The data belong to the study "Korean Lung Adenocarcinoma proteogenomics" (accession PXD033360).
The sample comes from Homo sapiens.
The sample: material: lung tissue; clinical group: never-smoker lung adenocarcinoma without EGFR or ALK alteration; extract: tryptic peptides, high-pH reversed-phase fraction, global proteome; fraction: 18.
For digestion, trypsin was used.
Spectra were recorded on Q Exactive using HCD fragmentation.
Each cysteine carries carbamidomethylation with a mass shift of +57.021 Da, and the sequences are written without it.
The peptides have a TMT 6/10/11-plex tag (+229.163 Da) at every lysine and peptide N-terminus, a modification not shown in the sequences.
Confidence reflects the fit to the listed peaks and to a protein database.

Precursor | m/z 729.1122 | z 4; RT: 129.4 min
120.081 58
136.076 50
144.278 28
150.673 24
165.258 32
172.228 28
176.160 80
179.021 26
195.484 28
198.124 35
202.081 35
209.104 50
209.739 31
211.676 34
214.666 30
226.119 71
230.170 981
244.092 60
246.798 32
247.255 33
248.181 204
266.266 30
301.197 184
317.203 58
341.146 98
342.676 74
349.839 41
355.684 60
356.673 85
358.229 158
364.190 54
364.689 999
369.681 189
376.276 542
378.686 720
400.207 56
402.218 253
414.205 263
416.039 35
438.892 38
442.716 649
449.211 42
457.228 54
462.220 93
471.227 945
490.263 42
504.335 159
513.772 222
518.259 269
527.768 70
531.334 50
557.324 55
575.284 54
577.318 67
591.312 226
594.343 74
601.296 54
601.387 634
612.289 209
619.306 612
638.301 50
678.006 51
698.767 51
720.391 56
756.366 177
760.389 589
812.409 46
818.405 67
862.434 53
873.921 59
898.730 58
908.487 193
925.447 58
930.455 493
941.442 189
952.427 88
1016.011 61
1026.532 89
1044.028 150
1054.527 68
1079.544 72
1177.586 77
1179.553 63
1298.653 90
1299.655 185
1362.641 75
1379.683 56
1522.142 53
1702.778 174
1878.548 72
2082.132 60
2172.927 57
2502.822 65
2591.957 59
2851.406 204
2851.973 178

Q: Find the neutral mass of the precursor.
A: Mass (neutral) 2912.420 Da, computed as (m/z − 1.00728) × 4.

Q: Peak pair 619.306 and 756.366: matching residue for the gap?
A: A residue mass of 137.059, that of histidine (H), matches the observed gap of 137.060.

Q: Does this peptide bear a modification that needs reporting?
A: No modifications to list.

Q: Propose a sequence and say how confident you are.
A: QCTHAGGLPQDWRGPDFCPQK
Posterior probability: 99%

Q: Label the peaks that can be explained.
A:
intact tag 230.170
b7^2 471.227
b4^2 378.686
b6^2 442.716
y3 601.387
b3 619.306
y10^2 760.389
y1 376.276
y13^2 930.455
b2 518.259
b5^2 414.205
a3 591.312
y5 908.487
b4-18^2 369.681
b7 941.442
y3^2 301.197
b4 756.366
y2 504.335
b1 358.229
y16^2 1044.028
internal PQD 341.146
b7-18^2 462.220
a8 1026.532
y8 1177.586
y17^2 1079.544
internal PQ 226.119
b8^2 527.768
b8 1054.527
internal QD 244.092
immonium F 120.081
internal WRG 400.207
b3-18 601.296
internal HA 209.104
a2 490.263
internal PQ-28 198.124

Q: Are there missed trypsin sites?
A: No cut occurred after R13, so the count is 1.